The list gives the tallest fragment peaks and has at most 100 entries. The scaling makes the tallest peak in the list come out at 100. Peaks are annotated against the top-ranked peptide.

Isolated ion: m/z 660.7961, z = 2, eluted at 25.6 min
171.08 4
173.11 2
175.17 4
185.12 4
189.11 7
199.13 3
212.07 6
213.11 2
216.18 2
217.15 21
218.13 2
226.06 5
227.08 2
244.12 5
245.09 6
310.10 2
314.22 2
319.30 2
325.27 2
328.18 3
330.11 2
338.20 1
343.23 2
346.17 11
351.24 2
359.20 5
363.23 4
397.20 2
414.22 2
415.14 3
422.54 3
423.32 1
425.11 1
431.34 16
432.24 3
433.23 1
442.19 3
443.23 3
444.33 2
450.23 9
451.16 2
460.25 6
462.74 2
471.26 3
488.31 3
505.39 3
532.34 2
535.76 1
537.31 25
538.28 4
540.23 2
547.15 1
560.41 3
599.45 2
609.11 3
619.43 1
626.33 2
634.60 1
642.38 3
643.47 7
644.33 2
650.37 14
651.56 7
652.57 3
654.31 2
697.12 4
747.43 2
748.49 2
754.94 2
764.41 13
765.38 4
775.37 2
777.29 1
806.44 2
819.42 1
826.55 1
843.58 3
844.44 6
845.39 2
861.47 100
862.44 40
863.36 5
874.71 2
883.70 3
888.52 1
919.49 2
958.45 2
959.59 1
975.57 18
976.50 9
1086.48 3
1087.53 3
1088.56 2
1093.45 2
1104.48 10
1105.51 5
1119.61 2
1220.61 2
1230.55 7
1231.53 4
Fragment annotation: 175.17: y1 +R; 363.23: y3 +GM; 450.23: y4 +S; 537.31: y5 +S; 650.37: y6 +L; 764.41: y7 +N; 861.47: y8 +P; 431.34: y8(2+); 975.57: y9 +N; 488.31: y9(2+); 1104.48: y10 +E; 217.15: b2 +TD; 346.17: b3 +E; 460.25: b4 +N; 747.43: y7-17; 844.44: y8-17; 1086.48: y10-18; 1087.53: y10-17; 199.13: b2-18; 328.18: b3-18; 442.19: b4-18; 189.11: a2; 451.16: y4 13C; 538.28: y5 13C; 651.56: y6 13C; 765.38: y7 13C; 845.39: y8-17 13C; 862.44: y8 13C; 976.50: y9 13C; 1088.56: y10-17 13C; 1105.51: y10 13C
Best hit: TDENPNLSSGMR [99%]
Chemical formula: C51H85N17O22S; Share of listed intensity explained: 68%; Cleavages seen: 9 of 11; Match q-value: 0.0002; Measured neutral mass: 1319.578 Da; Order taken from the database: T1-D2, G10-M11

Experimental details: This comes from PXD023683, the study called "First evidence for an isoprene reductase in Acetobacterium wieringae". Sample details: organism: enrichment culture (Acetobacterium wieringae and Comamonas sp.); material: cells; medium: H2/bicarbonate minimal medium; treatment: no isoprene; time: 10 days. Digested with trypsin. Instrument and fragmentation method: Orbitrap Fusion Lumos, HCD. Low-resolution MS/MS; allow 0.5 m/z on fragment masses.